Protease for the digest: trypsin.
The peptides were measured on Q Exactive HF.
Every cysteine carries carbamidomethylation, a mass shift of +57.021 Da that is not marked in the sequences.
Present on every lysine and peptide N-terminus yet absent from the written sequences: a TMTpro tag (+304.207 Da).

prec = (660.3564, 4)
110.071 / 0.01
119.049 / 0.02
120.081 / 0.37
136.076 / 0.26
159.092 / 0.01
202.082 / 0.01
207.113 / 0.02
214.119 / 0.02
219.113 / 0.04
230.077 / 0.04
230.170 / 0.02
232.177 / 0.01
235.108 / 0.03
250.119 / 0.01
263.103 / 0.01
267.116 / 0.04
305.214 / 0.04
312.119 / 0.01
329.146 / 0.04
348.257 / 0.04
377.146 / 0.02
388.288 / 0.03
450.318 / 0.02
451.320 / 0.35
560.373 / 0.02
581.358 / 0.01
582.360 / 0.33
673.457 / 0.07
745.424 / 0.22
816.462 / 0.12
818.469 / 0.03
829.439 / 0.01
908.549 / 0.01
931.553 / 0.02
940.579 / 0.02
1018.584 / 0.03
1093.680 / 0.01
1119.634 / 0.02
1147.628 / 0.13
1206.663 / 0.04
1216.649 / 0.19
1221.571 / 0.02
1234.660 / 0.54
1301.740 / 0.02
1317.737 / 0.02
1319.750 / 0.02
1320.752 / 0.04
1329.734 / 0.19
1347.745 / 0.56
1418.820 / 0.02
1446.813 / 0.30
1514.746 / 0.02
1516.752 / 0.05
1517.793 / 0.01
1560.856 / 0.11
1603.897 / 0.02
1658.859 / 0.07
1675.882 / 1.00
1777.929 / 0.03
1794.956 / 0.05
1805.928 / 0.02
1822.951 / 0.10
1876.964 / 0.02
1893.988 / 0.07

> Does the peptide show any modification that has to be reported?
Modifications to report: none.

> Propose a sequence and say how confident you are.
RLEDLSESIVNDFAYMK
Assignment confidence: almost certain

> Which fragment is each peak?
120.081 = Imm-F | 136.076 = Imm-Y | 202.082 = int(ND-CO) | 207.113 = int(AY-CO) | 214.119 = int(VN) | 219.113 = int(FA) | 230.077 = int(ND) | 235.108 = int(AY) | 263.103 = int(DF) | 305.214 = tag ion | 329.146 = int(VND) | 377.146 = int(NDF) | 451.320 = y1 | 582.360 = y2 | 745.424 = y3 | 816.462 = y4 | 818.469 = b4 | 829.439 = b12-H2O²⁺ | 931.553 = b5 | 1018.584 = b6 | 1119.634 = a7 | 1147.628 = b7 | 1206.663 = a8 | 1216.649 = b8-H2O | 1234.660 = b8 | 1319.750 = a9 | 1329.734 = b9-H2O | 1347.745 = b9 | 1418.820 = a10 | 1446.813 = b10 | 1560.856 = b11 | 1658.859 = b12-NH3 | 1675.882 = b12 | 1794.956 = a13 | 1805.928 = b13-NH3 | 1822.951 = b13 | 1876.964 = b14-NH3 | 1893.988 = b14

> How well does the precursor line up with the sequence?
The deviation from the calculated m/z of 660.3565 is -0.2 ppm.

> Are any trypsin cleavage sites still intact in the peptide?
The missed-cleavage count is 1, with no cut after R1.